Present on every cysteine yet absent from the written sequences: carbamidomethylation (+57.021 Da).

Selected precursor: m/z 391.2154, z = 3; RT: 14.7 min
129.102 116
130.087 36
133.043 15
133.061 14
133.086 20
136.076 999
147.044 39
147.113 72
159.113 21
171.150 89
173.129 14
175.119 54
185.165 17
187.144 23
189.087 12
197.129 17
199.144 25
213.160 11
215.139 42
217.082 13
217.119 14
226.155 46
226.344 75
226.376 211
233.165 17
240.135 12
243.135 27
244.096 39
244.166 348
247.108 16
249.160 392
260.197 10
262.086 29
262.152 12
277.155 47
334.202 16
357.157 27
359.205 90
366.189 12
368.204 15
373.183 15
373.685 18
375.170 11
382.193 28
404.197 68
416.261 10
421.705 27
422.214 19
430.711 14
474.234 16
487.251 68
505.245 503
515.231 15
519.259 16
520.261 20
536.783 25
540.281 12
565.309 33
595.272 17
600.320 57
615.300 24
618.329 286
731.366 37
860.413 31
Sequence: VVLEEKDPSR (0.90)
PTMs: none; Elemental formula: C50H86N14O18; Calculated monoisotopic mass: 1170.6245 Da; From protein: Regulator of G-protein signaling 12 (RGS12, O14924); Position in protein: 1099-1108; Species: Homo sapiens; Residues whose order the peaks leave open: E5-K6
Labelled peaks:
129.102 116 ?
130.087 36 ?
133.043 15 ?
133.061 14 ?
133.086 20 ?
136.076 999 ?
147.044 39 ?
147.113 72 ?
159.113 21 ?
171.150 89 a2
173.129 14 ?
175.119 54 y1
185.165 17 ?
187.144 23 ?
189.087 12 ?
197.129 17 ?
199.144 25 b2
213.160 11 ?
215.139 42 ?
217.082 13 ?
217.119 14 ?
226.155 46 ?
226.344 75 ?
226.376 211 ?
233.165 17 ?
240.135 12 ?
243.135 27 ?
244.096 39 ?
244.166 348 ?
247.108 16 ?
249.160 392 ?
260.197 10 ?
262.086 29 ?
262.152 12 y2
277.155 47 ?
334.202 16 ?
357.157 27 ?
359.205 90 y3
366.189 12 y6^2
368.204 15 ?
373.183 15 ?
373.685 18 ?
375.170 11 ?
382.193 28 ?
404.197 68 ?
416.261 10 ?
421.705 27 y7-H2O^2
422.214 19 ?
430.711 14 y7^2
474.234 16 y4
487.251 68 y8^2
505.245 503 ?
515.231 15 ?
519.259 16 ?
520.261 20 ?
536.783 25 y9^2
540.281 12 ?
565.309 33 ?
595.272 17 ?
600.320 57 ?
615.300 24 ?
618.329 286 ?
731.366 37 y6
860.413 31 y7

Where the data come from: Sample organism: Homo sapiens. Protease used: trypsin. MS instrument: Orbitrap Exploris 480 | fragmentation: HCD.